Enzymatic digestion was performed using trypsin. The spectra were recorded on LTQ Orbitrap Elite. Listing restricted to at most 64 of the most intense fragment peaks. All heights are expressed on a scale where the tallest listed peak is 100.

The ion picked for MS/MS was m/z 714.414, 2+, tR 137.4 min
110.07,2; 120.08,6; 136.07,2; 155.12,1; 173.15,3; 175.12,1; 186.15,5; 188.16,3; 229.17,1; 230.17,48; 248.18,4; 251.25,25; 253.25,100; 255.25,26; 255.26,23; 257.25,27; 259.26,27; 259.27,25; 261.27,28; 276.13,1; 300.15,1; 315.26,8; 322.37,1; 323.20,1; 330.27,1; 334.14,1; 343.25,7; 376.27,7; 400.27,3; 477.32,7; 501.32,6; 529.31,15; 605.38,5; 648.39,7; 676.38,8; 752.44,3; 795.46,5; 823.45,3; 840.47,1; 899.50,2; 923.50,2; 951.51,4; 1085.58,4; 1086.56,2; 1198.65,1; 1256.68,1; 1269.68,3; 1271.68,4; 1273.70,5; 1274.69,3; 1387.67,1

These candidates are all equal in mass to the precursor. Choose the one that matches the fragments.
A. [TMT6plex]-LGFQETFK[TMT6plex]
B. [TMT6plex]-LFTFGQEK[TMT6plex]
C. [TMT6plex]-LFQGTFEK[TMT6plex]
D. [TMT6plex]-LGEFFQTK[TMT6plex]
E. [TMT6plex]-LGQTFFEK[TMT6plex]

Option D. Matches (b and y ions) = 4 for A, 5 for B, 4 for C, 12 for D and 5 for E.

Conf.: 99%
Assignments:
ion	m/z
imm(F)	120.08
cleaved tag	230.17
a1	315.26
b1	343.25
y1	376.27
b2	400.27
y2	477.32
a3	501.32
b3	529.31
y3	605.38
a4	648.39
b4	676.38
y4	752.44
a5	795.46
b5	823.45
y5	899.50
b6	951.51
y7	1085.58